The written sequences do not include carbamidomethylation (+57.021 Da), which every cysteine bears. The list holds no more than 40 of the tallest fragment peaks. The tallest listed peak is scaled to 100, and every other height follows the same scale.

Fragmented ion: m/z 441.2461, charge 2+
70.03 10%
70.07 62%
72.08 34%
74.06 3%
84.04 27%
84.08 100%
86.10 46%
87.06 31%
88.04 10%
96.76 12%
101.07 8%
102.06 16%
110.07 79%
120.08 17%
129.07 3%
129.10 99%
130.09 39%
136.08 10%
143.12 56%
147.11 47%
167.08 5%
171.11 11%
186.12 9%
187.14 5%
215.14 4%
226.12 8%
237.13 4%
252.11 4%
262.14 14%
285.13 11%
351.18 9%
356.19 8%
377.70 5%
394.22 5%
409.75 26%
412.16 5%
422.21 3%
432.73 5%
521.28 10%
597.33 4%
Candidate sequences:
* GLNHVVDK	99%
Molecular formula: C38H64N12O12
Monoisotopic mass: 880.4767 Da
Share of listed intensity explained: 72%
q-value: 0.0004
Source protein: Methyltransferase domain-containing protein (TRIADDRAFT_61334, B3SAP7)
Location: 317-324
Precursor neutral mass: 880.478 Da
Residues whose order the peaks leave open: G1-L2
Annotated peaks:
mz,ion
84.08,immonium K-NH3
129.10,y1-H2O
110.07,immonium H
143.12,a2
147.11,y1
86.10,immonium L/I
130.09,y1-NH3
72.08,immonium V
87.06,immonium N
262.14,y2
171.11,b2
88.04,immonium D
521.28,b5
351.18,internal NHV
356.19,y6 2+
394.22,a4
432.73,prec-NH3 2+
597.33,y5
237.13,internal HV
252.11,internal NH
422.21,b4

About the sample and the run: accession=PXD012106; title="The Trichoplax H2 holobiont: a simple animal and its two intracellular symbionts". The biological material was derived from Trichoplax sp. H2. The sample: material: whole animals. The digest was prepared with trypsin. Mass spectrometer: Q Exactive. Fragmentation method: HCD.